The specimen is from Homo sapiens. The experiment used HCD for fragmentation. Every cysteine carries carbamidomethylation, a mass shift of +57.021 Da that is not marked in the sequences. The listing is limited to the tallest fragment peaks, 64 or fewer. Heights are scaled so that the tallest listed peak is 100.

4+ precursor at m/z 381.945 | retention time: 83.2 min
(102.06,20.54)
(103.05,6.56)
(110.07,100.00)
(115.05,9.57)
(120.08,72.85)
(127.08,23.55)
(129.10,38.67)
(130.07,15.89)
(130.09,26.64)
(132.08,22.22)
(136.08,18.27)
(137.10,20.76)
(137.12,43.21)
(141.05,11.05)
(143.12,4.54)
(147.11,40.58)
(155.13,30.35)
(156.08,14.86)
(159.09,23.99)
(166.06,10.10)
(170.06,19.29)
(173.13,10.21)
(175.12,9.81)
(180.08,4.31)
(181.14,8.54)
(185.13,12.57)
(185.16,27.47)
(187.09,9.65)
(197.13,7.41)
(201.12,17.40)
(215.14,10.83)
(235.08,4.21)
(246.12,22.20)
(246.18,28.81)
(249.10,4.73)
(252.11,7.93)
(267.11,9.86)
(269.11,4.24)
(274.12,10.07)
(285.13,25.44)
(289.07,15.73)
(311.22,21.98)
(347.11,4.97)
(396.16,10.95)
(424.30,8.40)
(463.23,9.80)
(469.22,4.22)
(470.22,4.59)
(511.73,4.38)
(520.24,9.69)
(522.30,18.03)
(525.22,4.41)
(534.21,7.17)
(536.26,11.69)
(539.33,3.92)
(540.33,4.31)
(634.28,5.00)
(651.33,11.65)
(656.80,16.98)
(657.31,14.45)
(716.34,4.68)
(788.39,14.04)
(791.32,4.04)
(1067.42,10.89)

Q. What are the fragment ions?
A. {"102.06": "imm(E)", "110.07": "imm(H)", "120.08": "imm(F)", "129.10": "y1-H2O", "130.09": "y1-NH3", "147.11": "y1", "159.09": "imm(W)", "185.16": "a2", "246.18": "y2", "463.23": "y7²⁺", "511.73": "y8-NH3²⁺", "520.24": "y8²⁺", "522.30": "y4", "525.22": "internal SWNH", "651.33": "y5", "656.80": "y10²⁺", "788.39": "y6"}

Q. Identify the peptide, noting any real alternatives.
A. VISWNHHEFEVK
Reliability: confident

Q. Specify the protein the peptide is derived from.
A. DnaJ homolog subfamily C member 13 (DNAJC13, O75165), residues 806 to 817.